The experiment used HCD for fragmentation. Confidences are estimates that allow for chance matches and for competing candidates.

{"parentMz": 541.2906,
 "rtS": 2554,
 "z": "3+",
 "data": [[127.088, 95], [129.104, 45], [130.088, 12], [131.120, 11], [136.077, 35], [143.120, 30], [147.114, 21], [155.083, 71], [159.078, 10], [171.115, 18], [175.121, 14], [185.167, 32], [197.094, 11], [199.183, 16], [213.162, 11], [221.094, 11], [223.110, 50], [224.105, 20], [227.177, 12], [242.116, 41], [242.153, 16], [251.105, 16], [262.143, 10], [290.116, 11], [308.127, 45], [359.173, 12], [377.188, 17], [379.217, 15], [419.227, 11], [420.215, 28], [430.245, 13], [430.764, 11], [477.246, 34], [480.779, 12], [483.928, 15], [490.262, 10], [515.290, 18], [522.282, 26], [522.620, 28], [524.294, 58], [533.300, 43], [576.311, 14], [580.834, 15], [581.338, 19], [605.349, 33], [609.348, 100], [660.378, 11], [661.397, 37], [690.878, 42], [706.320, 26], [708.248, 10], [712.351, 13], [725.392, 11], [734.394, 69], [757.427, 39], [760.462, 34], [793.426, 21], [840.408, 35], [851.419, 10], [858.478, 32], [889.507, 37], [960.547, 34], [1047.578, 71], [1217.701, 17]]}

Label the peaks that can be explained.
127.088: a2, 136.077: Y immonium, 143.120: GL-CO internal, 155.083: b2, 159.078: y2-H2O, 171.115: GL internal, 221.094: YG internal, 223.110: SY-CO internal, 224.105: b3-H2O, 242.116: b3, 251.105: SY internal, 290.116: SYG-H2O internal, 308.127: SYG internal, 480.779: y9++, 515.290: y5-H2O, 522.282: y15+++, 522.620: y15+++ iso1, 524.294: y10++, 533.300: y5, 580.834: y11++, 581.338: y11++ iso1, 609.348: y12++, 661.397: y6, 690.878: y13++, 725.392: y14-H2O++, 734.394: y14++, 760.462: y7, 889.507: y8, 960.547: y9, 1047.578: y10, 1217.701: y12

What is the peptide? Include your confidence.
GPSYGLSAEVKN(deam)KIAS
ID confidence: high